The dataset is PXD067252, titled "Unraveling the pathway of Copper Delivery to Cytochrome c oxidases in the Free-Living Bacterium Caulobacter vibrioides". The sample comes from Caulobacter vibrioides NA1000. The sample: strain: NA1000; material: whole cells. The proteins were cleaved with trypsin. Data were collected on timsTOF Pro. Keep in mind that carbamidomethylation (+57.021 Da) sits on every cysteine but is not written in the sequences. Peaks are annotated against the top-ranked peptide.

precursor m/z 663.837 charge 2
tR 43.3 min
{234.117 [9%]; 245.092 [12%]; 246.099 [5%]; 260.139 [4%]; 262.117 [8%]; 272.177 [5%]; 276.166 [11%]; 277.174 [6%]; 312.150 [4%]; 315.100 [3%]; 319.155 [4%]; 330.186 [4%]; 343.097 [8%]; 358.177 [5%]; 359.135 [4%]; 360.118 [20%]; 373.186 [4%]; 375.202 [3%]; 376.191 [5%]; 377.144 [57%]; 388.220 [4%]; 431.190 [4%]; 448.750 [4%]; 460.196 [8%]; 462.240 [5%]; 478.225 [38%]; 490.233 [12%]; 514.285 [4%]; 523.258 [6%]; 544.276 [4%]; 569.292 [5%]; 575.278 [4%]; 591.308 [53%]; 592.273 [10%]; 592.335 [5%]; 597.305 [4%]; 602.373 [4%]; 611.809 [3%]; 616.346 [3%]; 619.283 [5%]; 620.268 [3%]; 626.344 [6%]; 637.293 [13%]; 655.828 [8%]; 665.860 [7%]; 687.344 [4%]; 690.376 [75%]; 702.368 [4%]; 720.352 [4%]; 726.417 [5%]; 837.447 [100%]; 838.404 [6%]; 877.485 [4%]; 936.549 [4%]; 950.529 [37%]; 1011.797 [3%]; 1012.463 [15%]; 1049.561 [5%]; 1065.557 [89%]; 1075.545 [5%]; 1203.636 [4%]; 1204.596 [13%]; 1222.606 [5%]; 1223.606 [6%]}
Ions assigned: 276.166 [y2], 478.225 [y4], 591.308 [y5], 690.376 [y6], 837.447 [y7], 950.529 [y8], 1065.557 [y9], 262.117 [b2], 377.144 [b3], 490.233 [b4], 637.293 [b5], 373.186 [y3-18], 245.092 [b2-17], 359.135 [b3-18], 360.118 [b3-17], 619.283 [b5-18], 620.268 [b5-17], 523.258 [internal FDIF]
Rank 1: NFDIFVISDTR (prob. 0.99)
Modifications: none | Intensity explained: 69% | Protein match: Glucans biosynthesis glucosyltransferase H (opgH, B8GX72) | Residues: 178-188 | Organism: Caulobacter vibrioides | Precursor neutral mass: 1325.659 Da | Order not shown by the fragments: N1-F2, S8-D9, T10-R11